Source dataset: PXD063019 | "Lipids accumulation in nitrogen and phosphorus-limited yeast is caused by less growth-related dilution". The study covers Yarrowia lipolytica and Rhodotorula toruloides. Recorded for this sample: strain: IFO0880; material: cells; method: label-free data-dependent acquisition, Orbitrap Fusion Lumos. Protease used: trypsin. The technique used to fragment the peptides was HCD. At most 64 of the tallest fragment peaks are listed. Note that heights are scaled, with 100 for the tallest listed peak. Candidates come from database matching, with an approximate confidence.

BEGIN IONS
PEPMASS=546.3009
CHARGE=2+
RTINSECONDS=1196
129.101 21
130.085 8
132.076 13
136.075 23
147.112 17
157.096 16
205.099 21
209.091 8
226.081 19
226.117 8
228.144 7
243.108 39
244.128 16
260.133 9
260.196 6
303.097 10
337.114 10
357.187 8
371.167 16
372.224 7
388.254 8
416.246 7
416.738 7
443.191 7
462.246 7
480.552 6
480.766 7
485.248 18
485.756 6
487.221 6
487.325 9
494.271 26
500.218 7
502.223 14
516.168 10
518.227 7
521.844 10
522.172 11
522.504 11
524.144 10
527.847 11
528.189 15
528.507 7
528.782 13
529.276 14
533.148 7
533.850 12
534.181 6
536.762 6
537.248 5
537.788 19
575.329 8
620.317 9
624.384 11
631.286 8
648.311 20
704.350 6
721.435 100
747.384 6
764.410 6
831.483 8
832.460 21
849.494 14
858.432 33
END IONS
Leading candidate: NQQPHVQIK
Assignment confidence: 0.99
Molecular formula: C47H78N16O14; Matched intensity: 41%; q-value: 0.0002; Order not fixed by the main ion series: N1-Q2
Fragment matches: y1-H2O = 129.10, y1-NH3 = 130.09, y1 = 147.11, b2-NH3 = 226.08, b2 = 243.11, y2 = 260.20, b3 = 371.17, y3 = 388.25, y7-NH3²⁺ = 416.74, int. QPHV = 462.25, y8-NH3²⁺ = 480.77, y4 = 487.33, precursor-NH3²⁺ = 537.79, int. PHVQI = 575.33, y5 = 624.38, b6 = 704.35, y6 = 721.44, y7-NH3 = 832.46, y7 = 849.49